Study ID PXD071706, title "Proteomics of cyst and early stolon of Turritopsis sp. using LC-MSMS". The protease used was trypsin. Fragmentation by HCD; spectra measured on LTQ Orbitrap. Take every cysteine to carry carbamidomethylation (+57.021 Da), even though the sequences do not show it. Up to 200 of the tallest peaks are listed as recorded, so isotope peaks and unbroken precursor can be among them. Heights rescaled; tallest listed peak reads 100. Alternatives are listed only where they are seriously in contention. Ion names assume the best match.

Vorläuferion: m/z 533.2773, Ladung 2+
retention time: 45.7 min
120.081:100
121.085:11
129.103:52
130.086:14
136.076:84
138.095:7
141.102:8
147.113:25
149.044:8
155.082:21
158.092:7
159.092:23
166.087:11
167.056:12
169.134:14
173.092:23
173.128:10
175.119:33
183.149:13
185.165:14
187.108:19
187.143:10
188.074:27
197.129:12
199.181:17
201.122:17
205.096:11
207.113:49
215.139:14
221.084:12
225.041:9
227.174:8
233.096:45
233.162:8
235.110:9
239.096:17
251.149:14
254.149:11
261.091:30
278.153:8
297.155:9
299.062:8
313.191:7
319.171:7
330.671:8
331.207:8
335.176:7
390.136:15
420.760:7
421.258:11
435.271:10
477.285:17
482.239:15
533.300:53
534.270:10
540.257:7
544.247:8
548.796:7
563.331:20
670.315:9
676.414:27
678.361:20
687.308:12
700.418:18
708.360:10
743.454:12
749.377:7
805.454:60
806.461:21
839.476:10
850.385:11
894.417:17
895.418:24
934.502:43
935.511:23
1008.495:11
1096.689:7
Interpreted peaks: -
Proposed sequence: no reliable match